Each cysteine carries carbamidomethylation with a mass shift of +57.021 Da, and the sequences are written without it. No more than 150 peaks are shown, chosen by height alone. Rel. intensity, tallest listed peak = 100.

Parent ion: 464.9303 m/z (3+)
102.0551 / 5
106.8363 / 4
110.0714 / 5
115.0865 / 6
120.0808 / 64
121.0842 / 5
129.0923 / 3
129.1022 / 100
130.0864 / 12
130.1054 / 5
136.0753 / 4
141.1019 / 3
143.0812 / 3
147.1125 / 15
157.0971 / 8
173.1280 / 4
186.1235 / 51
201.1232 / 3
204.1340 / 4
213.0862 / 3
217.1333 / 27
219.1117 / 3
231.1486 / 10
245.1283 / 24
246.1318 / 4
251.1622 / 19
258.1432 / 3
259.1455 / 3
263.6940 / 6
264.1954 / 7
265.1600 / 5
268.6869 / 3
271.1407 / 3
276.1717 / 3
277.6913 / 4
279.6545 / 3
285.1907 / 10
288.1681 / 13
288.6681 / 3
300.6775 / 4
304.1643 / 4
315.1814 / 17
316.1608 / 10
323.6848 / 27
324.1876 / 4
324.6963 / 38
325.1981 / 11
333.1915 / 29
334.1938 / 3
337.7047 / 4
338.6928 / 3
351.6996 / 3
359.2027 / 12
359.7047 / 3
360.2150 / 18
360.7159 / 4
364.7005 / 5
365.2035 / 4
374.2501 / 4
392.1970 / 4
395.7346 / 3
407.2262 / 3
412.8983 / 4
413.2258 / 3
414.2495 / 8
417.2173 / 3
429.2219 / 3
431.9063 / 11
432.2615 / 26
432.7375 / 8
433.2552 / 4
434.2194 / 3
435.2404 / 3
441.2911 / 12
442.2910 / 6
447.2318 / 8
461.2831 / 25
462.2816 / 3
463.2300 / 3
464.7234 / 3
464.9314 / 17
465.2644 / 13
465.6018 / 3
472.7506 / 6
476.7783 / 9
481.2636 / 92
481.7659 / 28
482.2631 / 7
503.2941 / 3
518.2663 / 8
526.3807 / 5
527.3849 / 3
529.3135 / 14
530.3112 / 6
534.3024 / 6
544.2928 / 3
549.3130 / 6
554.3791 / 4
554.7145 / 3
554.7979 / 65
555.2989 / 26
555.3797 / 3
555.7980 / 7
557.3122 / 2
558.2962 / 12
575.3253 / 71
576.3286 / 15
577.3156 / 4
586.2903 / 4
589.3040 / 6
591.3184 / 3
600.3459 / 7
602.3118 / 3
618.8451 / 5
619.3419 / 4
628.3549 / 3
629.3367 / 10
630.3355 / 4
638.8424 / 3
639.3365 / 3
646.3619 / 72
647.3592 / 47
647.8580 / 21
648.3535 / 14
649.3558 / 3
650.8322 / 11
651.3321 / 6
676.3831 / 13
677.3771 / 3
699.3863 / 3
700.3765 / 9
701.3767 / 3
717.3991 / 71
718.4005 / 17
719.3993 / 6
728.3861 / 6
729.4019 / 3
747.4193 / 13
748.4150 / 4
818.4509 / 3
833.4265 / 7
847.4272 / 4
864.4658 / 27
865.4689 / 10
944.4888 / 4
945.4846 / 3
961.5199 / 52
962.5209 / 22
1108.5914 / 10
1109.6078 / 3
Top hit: VGKFPFAANSRAK (prob. 0.99)
Chemical formula: C64H101N19O16 | Calculated monoisotopic mass: 1391.7674 Da | Precursor mass error: +1.2 ppm | Share of listed intensity explained: 75% | Protein match: Dihydrolipoyl dehydrogenase, mitochondrial (DLD, P09622) | Observed mass: 1391.769 Da | Order not fixed by the main ion series: R11-A12
Interpreted peaks: 115.0865: internal AA-CO | 120.0808: immonium F | 121.0842: immonium F M+1 | 129.1022: a2 | 130.0864: y1-NH3 | 130.1054: a2 M+1 | 143.0812: internal AA | 147.1125: y1 | 157.0971: b2 | 186.1235: internal GK | 201.1232: y2-NH3 | 217.1333: internal FP-CO | 219.1117: internal FA | 245.1283: internal FP | 246.1318: internal FP M+1 | 265.1600: b5^2+ | 276.1717: internal KF | 279.6545: y5-NH3^2+ | 285.1907: b3 | 288.1681: y5^2+ | 288.6681: y5^2+ M+1 | 323.6848: y6^2+ | 324.1876: y6^2+ M+1 | 333.1915: internal GKF | 334.1938: internal GKF M+1 | 338.6928: b6^2+ | 359.2027: y7^2+ | 359.7047: y7^2+ M+1 | 374.2501: y3 | 392.1970: internal FPF | 412.8983: y11^3+ | 414.2495: b4-H2O | 429.2219: internal ANSR | 431.9063: y12^3+ | 432.2615: b4 | 432.7375: y8^2+ | 461.2831: y4 | 463.2300: internal FPFA | 464.9314: p^3+ | 465.2644: p^3+ M+1 | 465.6018: p^3+ M+2 | 472.7506: y9-NH3^2+ | 481.2636: y9^2+ | 481.7659: y9^2+ M+1 | 482.2631: y9^2+ M+2 | 529.3135: b5 | 554.7979: y10^2+ | 555.2989: y10^2+ M+1 | 555.7980: y10^2+ M+2 | 557.3122: y5-H2O | 558.2962: y5-NH3 | 575.3253: y5 | 576.3286: y5 M+1 | 618.8451: y11^2+ | 619.3419: y11^2+ M+1 | 628.3549: y6-H2O | 629.3367: y6-NH3 | 630.3355: y6-NH3 M+1 | 638.8424: y12-NH3^2+ | 646.3619: y6 | 647.3592: y6 M+1 | 676.3831: b6 | 699.3863: y7-H2O | 700.3765: y7-NH3 | 701.3767: y7-NH3 M+1 | 717.3991: y7 | 718.4005: y7 M+1 | 719.3993: y7 M+2 | 729.4019: b7-H2O | 747.4193: b7 | 818.4509: b8 | 864.4658: y8 | 865.4689: y8 M+1 | 944.4888: y9-NH3 | 945.4846: y9-NH3 M+1 | 961.5199: y9 | 962.5209: y9 M+1 | 1108.5914: y10

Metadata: Sampled organism(s): Homo sapiens. Recorded for this sample: material: brain; extract: sarkosyl-insoluble fraction; clinical group: Parkinson's disease; method: label-free LC-MS/MS, Q Exactive Plus. The protease here was trypsin. Dissociation method: HCD.